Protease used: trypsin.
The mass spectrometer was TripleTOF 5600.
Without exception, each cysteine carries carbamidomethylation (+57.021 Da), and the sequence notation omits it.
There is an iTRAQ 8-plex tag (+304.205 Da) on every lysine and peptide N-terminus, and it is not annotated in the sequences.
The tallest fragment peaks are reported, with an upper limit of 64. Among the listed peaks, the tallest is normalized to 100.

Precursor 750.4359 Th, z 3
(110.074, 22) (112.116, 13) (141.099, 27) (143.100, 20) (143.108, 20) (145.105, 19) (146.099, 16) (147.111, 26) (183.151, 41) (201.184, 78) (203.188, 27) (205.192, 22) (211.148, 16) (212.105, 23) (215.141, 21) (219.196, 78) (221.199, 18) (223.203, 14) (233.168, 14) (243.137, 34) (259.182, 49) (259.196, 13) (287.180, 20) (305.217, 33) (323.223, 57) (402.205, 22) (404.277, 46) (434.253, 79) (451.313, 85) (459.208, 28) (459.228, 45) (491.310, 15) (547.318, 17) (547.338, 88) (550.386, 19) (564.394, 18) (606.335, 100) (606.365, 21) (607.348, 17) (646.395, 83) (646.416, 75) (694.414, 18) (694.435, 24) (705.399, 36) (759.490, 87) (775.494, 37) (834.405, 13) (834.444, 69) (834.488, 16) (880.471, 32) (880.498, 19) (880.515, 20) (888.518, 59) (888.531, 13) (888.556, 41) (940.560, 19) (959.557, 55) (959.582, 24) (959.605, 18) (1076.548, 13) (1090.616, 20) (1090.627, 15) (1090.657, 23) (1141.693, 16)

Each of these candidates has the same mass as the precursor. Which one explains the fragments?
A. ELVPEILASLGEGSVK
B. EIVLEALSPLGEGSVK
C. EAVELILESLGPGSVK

EIVLEALSPLGEGSVK (B). Matched b and y ion counts: 7 for A, 11 for B and 5 for C.

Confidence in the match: near certain, 99%
What each peak is:
mz,ion
451.313,y1
550.386,y2
694.435,y4
880.498,y6
1090.627,y8
434.253,b1
547.338,b2
646.416,b3
759.490,b4
888.531,b5
959.582,b6